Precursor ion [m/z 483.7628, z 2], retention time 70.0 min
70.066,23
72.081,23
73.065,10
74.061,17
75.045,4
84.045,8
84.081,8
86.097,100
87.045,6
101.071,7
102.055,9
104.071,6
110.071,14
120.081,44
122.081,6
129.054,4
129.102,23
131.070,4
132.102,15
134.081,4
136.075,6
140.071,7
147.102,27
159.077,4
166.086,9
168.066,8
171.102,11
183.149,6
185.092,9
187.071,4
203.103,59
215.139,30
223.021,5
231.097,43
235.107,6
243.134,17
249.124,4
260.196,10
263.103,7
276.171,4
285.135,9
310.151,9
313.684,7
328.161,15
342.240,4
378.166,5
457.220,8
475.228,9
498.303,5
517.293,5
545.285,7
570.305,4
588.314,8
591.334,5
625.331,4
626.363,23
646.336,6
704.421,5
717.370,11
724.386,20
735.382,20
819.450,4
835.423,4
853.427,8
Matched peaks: 132.102 -> y(1) +L | 260.196 -> y(2) +K | 724.386 -> y(6) | 853.427 -> y(7) +E | 243.134 -> b(2) +LE | 835.423 -> b(7) | 215.139 -> a(2) | 74.061 -> imm(T) | 84.045 -> imm(E-H2O) | 84.081 -> imm(K-NH3) | 86.097 -> imm(L/I) | 102.055 -> imm(E) | 120.081 -> imm(F)
Peptide call: LETDTFKL (0.70); FDIETTKL (0.05)
Another sequence also explains some of the peaks.
Apparently also in the isolation window: TEFLFHTA/2 at m/z 483.24, with 231.097 -> b(2) | 328.161 -> y(3) | 378.166 -> b(3) | 475.228 -> y(4) | 588.314 -> y(5) | 735.382 -> y(6)

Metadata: The sample comes from Homo sapiens. Conditions of this sample: strain: HMy2.C1R transfected with HLA-B*40:02; material: B lymphoblastoid cells; extract: HLA class I-bound peptides (W6/32 immunoaffinity, acid elution). Measurement was carried out with no protease digestion. How were the spectra acquired? On Q Exactive, using HCD.